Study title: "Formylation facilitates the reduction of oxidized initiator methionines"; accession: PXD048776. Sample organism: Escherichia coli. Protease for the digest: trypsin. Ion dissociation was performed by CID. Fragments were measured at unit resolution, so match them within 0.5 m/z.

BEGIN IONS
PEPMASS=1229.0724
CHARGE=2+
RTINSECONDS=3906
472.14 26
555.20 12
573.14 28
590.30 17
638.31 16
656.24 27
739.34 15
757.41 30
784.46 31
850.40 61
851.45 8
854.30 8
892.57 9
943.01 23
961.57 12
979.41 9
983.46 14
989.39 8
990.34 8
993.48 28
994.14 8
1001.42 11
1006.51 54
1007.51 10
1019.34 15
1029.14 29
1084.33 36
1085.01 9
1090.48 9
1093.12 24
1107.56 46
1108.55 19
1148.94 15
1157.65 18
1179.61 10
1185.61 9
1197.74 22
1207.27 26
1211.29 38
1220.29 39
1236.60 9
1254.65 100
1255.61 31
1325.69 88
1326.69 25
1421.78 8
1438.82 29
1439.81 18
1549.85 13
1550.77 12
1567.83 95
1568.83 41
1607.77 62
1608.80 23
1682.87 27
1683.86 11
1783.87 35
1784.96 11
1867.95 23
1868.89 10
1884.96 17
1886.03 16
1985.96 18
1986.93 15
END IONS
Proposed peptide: [Acetyl]-TEQATTTDELAFTRPYGEQEK
Reliability: 99%
Mods: acetylation on the N-terminus
Formula: C105H161N27O41
Intensity explained: 84%
Bonds covered: 15 of 20
From protein: Malate synthase A (aceB, P08997)
Organism: Escherichia coli
Neutral mass: 2456.130 Da
Stretches of unproven order: P15-Y16, G17-K21
Interpreted peaks:
  590.30 y5
  850.40 y7 +PY
  1006.51 y8 +R
  1107.56 y9 +T
  1254.65 y10 +F
  1325.69 y11 +A
  1438.82 y12 +L
  1567.83 y13 +E
  784.46 y13++
  1682.87 y14 +D
  1783.87 y15 +T
  892.57 y15++
  1884.96 y16 +T
  943.01 y16++
  1985.96 y17 +T
  993.48 y17++
  1029.14 y18++ +A
  1093.12 y19++ +Q
  1157.65 y20++ +E
  472.14 b4
  573.14 b5 +T
  1019.34 b9
  1607.77 b14
  1867.95 b16 +PY
  989.39 y8-NH3
  1090.48 y9-NH3
  1236.60 y10-H2O
  1421.78 y12-NH3
  1549.85 y13-H2O
  555.20 b5-H2O
  656.24 b6-H2O
  757.41 b7-H2O
  1001.42 b9-H2O
  1185.61 b11-H2O
  1220.29 precursor-H2O++
  851.45 y7 isotope
  1007.51 y8 isotope
  1108.55 y9 isotope
  1255.61 y10 isotope
  1326.69 y11 isotope
  1439.81 y12 isotope
  1568.83 y13 isotope
  1608.80 b14 isotope
  1683.86 y14 isotope
  1784.96 y15 isotope
  1868.89 b16 isotope
  1886.03 y16 isotope
  1986.93 y17 isotope